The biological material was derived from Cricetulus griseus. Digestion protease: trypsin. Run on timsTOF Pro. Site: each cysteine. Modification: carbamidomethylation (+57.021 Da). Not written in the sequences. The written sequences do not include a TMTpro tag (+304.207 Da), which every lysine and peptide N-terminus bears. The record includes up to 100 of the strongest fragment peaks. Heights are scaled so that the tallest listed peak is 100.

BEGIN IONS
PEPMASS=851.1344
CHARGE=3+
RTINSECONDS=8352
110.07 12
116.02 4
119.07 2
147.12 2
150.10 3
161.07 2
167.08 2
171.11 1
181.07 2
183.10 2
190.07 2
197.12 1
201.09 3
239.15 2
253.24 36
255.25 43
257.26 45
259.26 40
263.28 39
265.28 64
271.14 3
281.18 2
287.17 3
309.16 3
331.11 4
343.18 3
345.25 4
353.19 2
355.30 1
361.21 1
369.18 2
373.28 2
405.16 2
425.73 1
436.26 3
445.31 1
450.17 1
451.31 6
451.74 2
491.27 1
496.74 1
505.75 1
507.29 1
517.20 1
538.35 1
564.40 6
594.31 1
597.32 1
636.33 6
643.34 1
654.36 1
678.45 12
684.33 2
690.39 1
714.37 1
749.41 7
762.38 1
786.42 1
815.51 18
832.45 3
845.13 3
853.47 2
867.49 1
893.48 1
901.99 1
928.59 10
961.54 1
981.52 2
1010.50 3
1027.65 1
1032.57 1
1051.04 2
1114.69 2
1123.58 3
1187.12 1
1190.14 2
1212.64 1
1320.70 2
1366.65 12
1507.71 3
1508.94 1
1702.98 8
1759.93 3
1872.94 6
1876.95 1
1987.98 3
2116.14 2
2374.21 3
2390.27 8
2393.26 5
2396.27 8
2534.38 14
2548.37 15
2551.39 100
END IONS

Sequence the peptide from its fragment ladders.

Precursor neutral mass is 2550.381 Da (m/z 851.1344, charge state 3+).

y series | from C-terminus | start H2O + H+ (19.018):
y1 451.31: +432.29 = K(+304.21)
y2 564.40: +113.09 = L/I
y3 678.45: +114.05 = N
y4 815.51: +137.06 = H
y5 928.59: +113.08 = L/I
y6 1027.65: +99.06 = V
y7 1114.69: +87.04 = S
y(n) 2116.14: +1001.45 = a stretch that the mass alone does not identify
Step from the final y ion to the whole peptide (MH+): 435.25 = M with the terminal +304.21

b ions, from the N-terminus, starting at a proton (1.007):
b1 436.26: +435.25 = M with the terminal +304.21
b2 507.29: +71.03 = A
b3 636.33: +129.04 = E
b4 749.41: +113.08 = L/I
b6 1010.50: +261.09 = perhaps C(+57.02) + T, or M(+15.99) + N (order unknown)
b7 1123.58: +113.08 = L/I
b9 1366.65: +243.07 = perhaps D + Q, or E + N (order unknown)
b(n) 1987.98: +621.33 = a stretch that the mass alone does not identify
Delta mass, final b ion to full peptide (MH+ minus water): 545.40 = perhaps K(+304.21) + L/I (order unknown)

b 1366.65 plus y 1114.69 differs from the neutral mass plus two protons by 71.06 = A

Together the steps give MAEL[gap 261.09]L[gap 243.07]ASVLHNLK, with each open stretch written as its mass. L stands for leucine or isoleucine, which have the same mass.

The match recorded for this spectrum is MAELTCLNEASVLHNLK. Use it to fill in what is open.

- TC[Carbamidomethyl]: calculated 261.078, observed 261.09
- NE: calculated 243.086, observed 243.07
Total: 2550.380 Da calculated, 2550.381 Da from the precursor.

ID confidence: firm, 99%
Fragment matches:
m/z 451.31: y1
m/z 564.40: y2
m/z 678.45: y3
m/z 815.51: y4
m/z 928.59: y5
m/z 1027.65: y6
m/z 1114.69: y7
m/z 901.99: y13++
m/z 2116.14: y16
m/z 436.26: b1
m/z 507.29: b2
m/z 636.33: b3
m/z 749.41: b4
m/z 1010.50: b6
m/z 1123.58: b7
m/z 1366.65: b9
m/z 1987.98: b15
m/z 1051.04: b16++
m/z 893.48: y13-NH3++
m/z 832.45: b5-H2O
m/z 1507.71: b11-NH3
m/z 845.13: precursor-H2O+++
m/z 2551.39: precursor
m/z 110.07: immonium H